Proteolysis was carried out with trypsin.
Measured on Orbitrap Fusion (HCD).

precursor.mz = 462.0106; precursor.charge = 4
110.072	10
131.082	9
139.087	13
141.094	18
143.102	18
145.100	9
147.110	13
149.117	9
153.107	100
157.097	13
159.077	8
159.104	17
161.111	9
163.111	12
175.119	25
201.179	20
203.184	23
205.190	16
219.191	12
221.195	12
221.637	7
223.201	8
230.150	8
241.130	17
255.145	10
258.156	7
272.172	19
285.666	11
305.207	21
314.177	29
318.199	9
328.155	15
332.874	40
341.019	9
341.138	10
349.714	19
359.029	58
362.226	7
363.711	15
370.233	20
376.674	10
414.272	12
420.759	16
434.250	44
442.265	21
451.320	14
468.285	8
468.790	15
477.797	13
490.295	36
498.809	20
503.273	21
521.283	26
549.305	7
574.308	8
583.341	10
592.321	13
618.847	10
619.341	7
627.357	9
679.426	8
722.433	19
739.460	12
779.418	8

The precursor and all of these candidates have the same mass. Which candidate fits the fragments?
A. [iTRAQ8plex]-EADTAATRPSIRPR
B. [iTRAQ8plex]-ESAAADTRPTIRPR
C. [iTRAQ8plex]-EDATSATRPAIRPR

B.

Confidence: very strong, 99%
Assigned peaks:
* 175.119 = y(1)
* 255.145 = y(2)-NH3
* 272.172 = y(2)
* 332.874 = y(8) 3+
* 370.233 = y(6) 2+
* 434.250 = b(1)
* 490.295 = y(8)-NH3 2+
* 498.809 = y(8) 2+
* 503.273 = b(2)-H2O
* 521.283 = b(2)
* 574.308 = b(3)-H2O
* 592.321 = b(3)
* 618.847 = y(11)-NH3 2+
* 627.357 = y(11) 2+
* 722.433 = y(6)-NH3
* 739.460 = y(6)